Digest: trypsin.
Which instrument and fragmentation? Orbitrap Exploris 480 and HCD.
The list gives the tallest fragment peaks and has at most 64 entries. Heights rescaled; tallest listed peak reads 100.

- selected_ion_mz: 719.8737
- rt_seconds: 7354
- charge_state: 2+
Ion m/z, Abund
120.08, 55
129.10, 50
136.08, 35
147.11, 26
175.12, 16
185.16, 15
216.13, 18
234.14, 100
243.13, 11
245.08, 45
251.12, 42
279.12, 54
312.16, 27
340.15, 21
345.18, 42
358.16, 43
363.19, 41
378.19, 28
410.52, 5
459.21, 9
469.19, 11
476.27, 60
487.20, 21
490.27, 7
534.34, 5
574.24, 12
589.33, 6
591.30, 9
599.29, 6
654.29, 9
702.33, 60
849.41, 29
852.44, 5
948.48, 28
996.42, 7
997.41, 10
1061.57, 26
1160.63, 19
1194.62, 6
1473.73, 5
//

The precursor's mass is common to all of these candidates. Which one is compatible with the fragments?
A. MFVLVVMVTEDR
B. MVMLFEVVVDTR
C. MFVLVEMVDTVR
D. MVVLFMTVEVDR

Selected: C, MFVLVEMVDTVR.

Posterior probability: 99%
Identified fragments:
- F immonium, 120.08
- y1, 175.12
- a2, 251.12
- b2, 279.12
- b3, 378.19
- y4, 490.27
- y5, 589.33
- y7, 849.41
- y8, 948.48
- y9, 1061.57
- y10, 1160.63